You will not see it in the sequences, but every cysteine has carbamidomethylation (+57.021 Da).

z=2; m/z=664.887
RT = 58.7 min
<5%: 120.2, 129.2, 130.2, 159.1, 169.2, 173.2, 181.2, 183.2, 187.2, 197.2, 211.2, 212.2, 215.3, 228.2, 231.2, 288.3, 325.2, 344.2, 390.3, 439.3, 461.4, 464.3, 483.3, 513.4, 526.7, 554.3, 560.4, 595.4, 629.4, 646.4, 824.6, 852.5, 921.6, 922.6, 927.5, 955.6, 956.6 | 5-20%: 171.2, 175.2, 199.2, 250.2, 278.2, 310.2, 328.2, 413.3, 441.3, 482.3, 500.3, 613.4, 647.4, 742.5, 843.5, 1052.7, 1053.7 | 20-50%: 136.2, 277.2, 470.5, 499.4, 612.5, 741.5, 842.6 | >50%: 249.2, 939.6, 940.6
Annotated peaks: 175.2 [y1] | 288.3 [y2] | 499.4 [y4] | 612.5 [y5] | 741.5 [y6] | 842.6 [y7] | 939.6 [y8] | 470.5 [y8^2+] | 1052.7 [y9] | 277.2 [b2] | 390.3 [b3] | 927.5 [b8] | 482.3 [y4-17] | 595.4 [y5-17] | 824.6 [y7-18] | 921.6 [y8-18] | 249.2 [a2] | 560.4 [a5] | 483.3 [y4-17 M+1] | 500.3 [y4 M+1] | 613.4 [y5 M+1] | 742.5 [y6 M+1] | 843.5 [y7 M+1] | 940.6 [y8 M+1] | 1053.7 [y9 M+1]
Best candidate: YILPTEIPNLR, probability 99%
Chemical formula: C62H101N15O17
Monoisotopic mass: 1327.7500 Da
Matched intensity: 74%
Bond coverage: 9 of 10
Protein match: Uncharacterized 22 kDa protein in aldolase locus (P17960)
Location: 157-167
Observed mass: 1327.759 Da
Residues whose order the peaks leave open: Y1-I2

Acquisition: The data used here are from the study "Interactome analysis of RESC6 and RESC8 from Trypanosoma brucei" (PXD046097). The sample comes from Trypanosoma brucei. Sample details: strain: procyclic form 29-13; material: mitochondrial extract; extract: streptavidin pulldown of biotinylated proteins; genotype: RESC8-TurboID, RESC14 RNAi. Protease: trypsin. The measurements used Orbitrap Fusion Lumos as the mass spectrometer and HCD for fragmentation. Expect fragment mass errors of up to 0.5 m/z.